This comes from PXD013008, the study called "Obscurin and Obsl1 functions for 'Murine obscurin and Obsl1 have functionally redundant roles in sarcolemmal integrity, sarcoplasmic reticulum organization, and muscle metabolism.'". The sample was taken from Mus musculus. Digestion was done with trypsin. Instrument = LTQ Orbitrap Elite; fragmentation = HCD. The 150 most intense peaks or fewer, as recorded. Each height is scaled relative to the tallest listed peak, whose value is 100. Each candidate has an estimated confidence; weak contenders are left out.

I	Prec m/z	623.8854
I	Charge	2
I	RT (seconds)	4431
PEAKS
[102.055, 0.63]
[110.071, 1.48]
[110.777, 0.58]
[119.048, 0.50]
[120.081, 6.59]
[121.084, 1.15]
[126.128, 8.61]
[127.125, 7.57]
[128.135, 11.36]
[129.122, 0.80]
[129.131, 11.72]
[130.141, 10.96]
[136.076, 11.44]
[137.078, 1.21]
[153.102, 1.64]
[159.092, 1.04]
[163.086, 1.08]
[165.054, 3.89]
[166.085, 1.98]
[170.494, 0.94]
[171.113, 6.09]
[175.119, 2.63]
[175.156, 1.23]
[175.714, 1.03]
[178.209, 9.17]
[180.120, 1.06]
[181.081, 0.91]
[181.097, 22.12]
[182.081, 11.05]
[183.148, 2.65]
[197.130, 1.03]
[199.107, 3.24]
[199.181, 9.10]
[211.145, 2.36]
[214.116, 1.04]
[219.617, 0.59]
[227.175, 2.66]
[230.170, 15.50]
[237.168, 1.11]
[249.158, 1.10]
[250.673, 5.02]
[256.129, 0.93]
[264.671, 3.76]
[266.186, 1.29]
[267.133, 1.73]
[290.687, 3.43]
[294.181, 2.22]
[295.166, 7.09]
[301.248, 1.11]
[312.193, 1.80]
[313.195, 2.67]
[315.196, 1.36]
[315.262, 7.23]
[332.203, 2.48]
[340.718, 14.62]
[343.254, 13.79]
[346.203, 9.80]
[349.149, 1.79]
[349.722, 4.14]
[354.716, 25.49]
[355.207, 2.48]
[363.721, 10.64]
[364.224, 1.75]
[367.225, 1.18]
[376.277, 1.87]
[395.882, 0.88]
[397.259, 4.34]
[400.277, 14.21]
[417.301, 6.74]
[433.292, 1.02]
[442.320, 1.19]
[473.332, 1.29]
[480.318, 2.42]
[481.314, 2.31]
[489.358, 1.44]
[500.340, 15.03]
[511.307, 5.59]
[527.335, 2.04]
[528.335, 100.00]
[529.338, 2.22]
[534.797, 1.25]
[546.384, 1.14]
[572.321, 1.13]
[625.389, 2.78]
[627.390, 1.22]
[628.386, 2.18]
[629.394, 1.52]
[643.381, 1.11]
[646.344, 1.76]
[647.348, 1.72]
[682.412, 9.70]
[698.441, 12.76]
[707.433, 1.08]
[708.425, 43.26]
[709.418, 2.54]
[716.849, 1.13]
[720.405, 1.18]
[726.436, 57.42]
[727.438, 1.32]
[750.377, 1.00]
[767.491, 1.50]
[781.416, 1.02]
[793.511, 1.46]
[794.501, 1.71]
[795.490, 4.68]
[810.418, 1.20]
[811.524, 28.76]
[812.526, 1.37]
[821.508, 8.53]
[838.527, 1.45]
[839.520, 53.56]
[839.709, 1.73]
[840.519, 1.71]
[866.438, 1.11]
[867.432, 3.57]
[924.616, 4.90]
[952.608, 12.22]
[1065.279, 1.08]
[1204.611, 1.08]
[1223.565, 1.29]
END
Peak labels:
| m/z | ion |
|---|---|
| 126.128 | tag reporter |
| 127.125 | tag reporter |
| 128.135 | tag reporter |
| 129.131 | tag reporter |
| 130.141 | tag reporter |
| 136.076 | Imm-Y |
| 137.078 | Imm-Y isotope |
| 171.113 | internal PT-CO |
| 181.097 | internal PT-H2O |
| 182.081 | y1 |
| 199.107 | internal PT |
| 199.181 | internal LL-CO |
| 227.175 | internal LL |
| 230.170 | cleaved tag |
| 294.181 | internal PTL-H2O |
| 295.166 | y2 |
| 312.193 | internal PTL |
| 315.262 | a1 |
| 343.254 | b1 |
| 400.277 | b2 |
| 500.340 | a3 |
| 511.307 | b3-NH3 |
| 528.335 | b3 |
| 529.338 | b3 isotope |
| 698.441 | a5 |
| 708.425 | b5-H2O |
| 726.436 | b5 |
| 727.438 | b5 isotope |
| 811.524 | a6 |
| 812.526 | a6 isotope |
| 821.508 | b6-H2O |
| 839.520 | b6 |
| 840.519 | b6 isotope |
| 952.608 | b7 |
Best match: [+229.1629]-IGQPTLLLY [99%]
Elemental formula: C57[13C]4H100N11[15N]O15 | Mass error: +2.1 ppm | Bonds covered: 7 of 8 | Observed mass: 1245.756 Da | Cleavage: one end was not made by the enzyme | Order not shown by the fragments: P4-T5